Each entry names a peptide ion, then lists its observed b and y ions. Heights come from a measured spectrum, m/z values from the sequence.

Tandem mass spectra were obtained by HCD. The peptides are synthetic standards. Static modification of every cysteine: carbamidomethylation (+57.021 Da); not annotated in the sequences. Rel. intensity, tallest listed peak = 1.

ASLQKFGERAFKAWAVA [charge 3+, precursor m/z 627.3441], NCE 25
159.076(0.18) [b2+], 189.123(0.63) [y2+],
260.160(0.09) [y3+], 272.160(0.05) [b3+],
400.219(0.21) [b4+], 446.240(0.05) [y4+],
509.277(0.11) [b9++], 510.293(0.10) [y9++],
517.277(0.03) [y5+], 528.314(0.06) [b5+],
544.796(0.04) [b10++], 603.325(0.23) [y11++],
618.330(0.45) [b11++], 676.859(0.56) [y12++],
682.378(0.27) [b12++], 717.896(0.47) [b13++],
732.404(0.11) [b7+], 740.907(0.73) [y13++],
804.936(0.56) [y14++], 810.936(0.45) [b14++],
846.454(1.00) [b15++], 861.478(0.27) [y15++],
895.989(0.12) [b16++], 904.994(0.04) [y16++],
1235.653(0.02) [b11+]

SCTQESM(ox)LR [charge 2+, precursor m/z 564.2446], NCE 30
175.119(0.16) [y1+], 248.070(0.64) [b2+],
349.118(0.07) [b3+], 390.189(0.07) [y6++],
440.713(0.07) [y7++], 520.729(0.23) [y8++],
522.270(0.45) [y4+], 651.313(0.71) [y5+],
779.372(0.61) [y6+], 880.419(1.00) [y7+]

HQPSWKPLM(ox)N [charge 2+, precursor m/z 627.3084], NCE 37
133.061(0.06) [y1+], 266.125(1.00) [b2+],
280.096(0.41) [y2+], 393.180(0.06) [y3+],
490.233(0.71) [y4+], 618.328(0.10) [y5+],
804.407(0.05) [y6+], 988.492(0.17) [y8+]

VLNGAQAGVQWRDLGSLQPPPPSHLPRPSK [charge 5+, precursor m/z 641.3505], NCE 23
147.113(0.01) [y1+], 213.160(0.05) [b2+],
327.203(0.01) [b3+], 331.198(0.01) [y3+],
349.221(0.01) [y6++], 372.549(0.01) [y10+++],
384.224(0.01) [b4+], 404.900(0.01) [y11+++],
437.251(0.27) [y12+++], 455.261(0.01) [b5+],
509.793(0.01) [y9++], 558.320(0.08) [y10++],
583.320(0.03) [b6+], 584.352(0.02) [y5+],
606.846(0.15) [y11++], 640.847(0.05) [b12++],
654.357(0.01) [b7+], 655.372(1.00) [y12++],
693.720(0.01) [y19+++], 698.360(0.02) [b13++],
711.378(0.07) [b8+], 719.402(0.02) [y13++],
754.902(0.02) [b14++], 755.747(0.01) [y20+++],
783.413(0.03) [b15++], 798.433(0.01) [y21+++],
810.447(0.01) [b9+], 826.929(0.10) [b16++],
831.456(0.01) [y22+++], 850.463(0.01) [y23+++],
883.471(0.02) [b17++], 916.828(0.01) [y25+++],
938.505(0.01) [b10+], 947.500(0.03) [b18++],
1115.632(0.01) [y10+]